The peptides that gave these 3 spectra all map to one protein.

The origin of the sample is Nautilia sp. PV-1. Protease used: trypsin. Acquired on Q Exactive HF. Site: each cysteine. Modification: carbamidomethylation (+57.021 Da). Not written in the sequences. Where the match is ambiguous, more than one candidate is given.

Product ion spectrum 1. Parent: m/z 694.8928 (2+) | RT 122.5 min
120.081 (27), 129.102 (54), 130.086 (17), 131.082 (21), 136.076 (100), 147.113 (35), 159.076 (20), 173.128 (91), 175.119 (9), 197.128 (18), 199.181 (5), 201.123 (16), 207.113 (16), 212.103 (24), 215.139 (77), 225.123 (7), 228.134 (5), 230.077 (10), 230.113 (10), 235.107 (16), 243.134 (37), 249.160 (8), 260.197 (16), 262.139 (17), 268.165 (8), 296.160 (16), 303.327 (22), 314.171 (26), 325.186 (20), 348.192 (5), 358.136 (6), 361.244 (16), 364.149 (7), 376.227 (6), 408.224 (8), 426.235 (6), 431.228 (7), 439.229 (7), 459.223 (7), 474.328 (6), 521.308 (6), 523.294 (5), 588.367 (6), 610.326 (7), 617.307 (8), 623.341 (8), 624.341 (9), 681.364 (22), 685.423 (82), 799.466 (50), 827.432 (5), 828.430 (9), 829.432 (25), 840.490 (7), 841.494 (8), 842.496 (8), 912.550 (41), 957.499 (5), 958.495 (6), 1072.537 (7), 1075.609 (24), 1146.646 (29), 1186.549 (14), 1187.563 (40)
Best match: ELAYLNPNITIK, very high, 99%
Peak identities: imm(Y) (136.076), y6 (685.423), a2 (215.139), y1-H2O (129.102), y7 (799.466), y8 (912.550), b2 (243.134), y1 (147.113), y10 (1146.646), b3 (314.171), y9 (1075.609), int. NP (212.103), int. LNP (325.186), y1-NH3 (130.086), b3-H2O (296.160), int. AY (235.107), int. AY-CO (207.113), y3 (361.244), y2 (260.197), int. LNPN (439.229), b2-H2O (225.123), b4-H2O (459.223), int. PNIT (426.235), y4 (474.328), y5 (588.367), int. LN (228.134), int. LAY (348.192)

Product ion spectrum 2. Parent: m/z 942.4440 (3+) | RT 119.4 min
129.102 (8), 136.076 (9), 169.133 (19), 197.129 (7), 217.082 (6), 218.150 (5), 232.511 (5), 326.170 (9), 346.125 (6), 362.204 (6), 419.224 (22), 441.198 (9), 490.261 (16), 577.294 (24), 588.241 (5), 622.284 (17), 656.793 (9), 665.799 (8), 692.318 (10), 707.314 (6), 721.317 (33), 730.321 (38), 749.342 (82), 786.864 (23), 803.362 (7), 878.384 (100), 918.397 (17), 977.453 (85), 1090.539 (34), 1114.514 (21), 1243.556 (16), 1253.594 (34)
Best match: LADCQSKDPVESELYLVEGDSAGGSAK, very high, 99%
Peak identities: y10 (878.384), y11 (977.453), y9 (749.342), b13²⁺ (730.321), y13 (1253.594), y12 (1090.539), b13-H2O²⁺ (721.317), y7 (577.294), b14²⁺ (786.864), y5 (419.224), b10 (1114.514), int. PV-CO (169.133), b11²⁺ (622.284), b8 (918.397), y6 (490.261), b11 (1243.556), y8 (692.318), b12-H2O²⁺ (656.793), int. PVE (326.170), imm(Y) (136.076), int. DPVE (441.198), y1-H2O (129.102), b12²⁺ (665.799), int. PV (197.129), int. ESE (346.125), y4 (362.204), int. ES (217.082), b5 (588.241), y2 (218.150)

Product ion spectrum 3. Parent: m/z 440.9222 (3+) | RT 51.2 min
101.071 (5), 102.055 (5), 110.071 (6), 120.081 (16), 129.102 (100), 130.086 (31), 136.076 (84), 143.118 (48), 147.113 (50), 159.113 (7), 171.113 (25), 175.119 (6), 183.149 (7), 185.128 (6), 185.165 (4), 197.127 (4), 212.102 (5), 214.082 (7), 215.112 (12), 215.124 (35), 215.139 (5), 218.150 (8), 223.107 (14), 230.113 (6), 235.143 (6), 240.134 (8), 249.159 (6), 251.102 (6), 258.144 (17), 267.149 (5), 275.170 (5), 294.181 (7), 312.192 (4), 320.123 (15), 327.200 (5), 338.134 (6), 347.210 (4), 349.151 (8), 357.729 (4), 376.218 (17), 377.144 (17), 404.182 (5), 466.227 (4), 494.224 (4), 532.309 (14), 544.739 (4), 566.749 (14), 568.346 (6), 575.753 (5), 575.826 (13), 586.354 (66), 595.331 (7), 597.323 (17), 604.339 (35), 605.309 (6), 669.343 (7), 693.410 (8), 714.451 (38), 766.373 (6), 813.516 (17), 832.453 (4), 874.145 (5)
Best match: LGSSYVKPITQK, very high, 99%
Peak identities: y1-H2O (129.102), imm(Y) (136.076), y5 (586.354), y1 (147.113), a2 (143.118), y6 (714.451), y11²⁺ (604.339), y1-NH3 (130.086), b2 (171.113), b3 (258.144), y3 (376.218), y7 (813.516), int. SSY-H2O (320.123), y9²⁺ (532.309), int. SY-CO (223.107), y10²⁺ (575.826), b3-H2O (240.134), y11-H2O²⁺ (595.331), int. PIT-H2O (294.181), int. TQ (230.113), y5-H2O (568.346), int. SSY (338.134), int. SY (251.102), imm(Q) (101.071), int. TQ-H2O (212.102), y2 (275.170), int. IT (215.139), b8 (832.453), y6²⁺ (357.729), int. PIT (312.192), int. IT-H2O (197.127)

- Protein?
  DNA gyrase subunit B (gyrB, B9L737, Nautilia profundicola).

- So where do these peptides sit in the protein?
  ELAYLNPNITIK (190-201), LGSSYVKPITQK (338-349), LADCQSKDPVESELYLVEGDSAGGSAK (405-431).

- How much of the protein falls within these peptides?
  51 of 758 residues, which is 7%.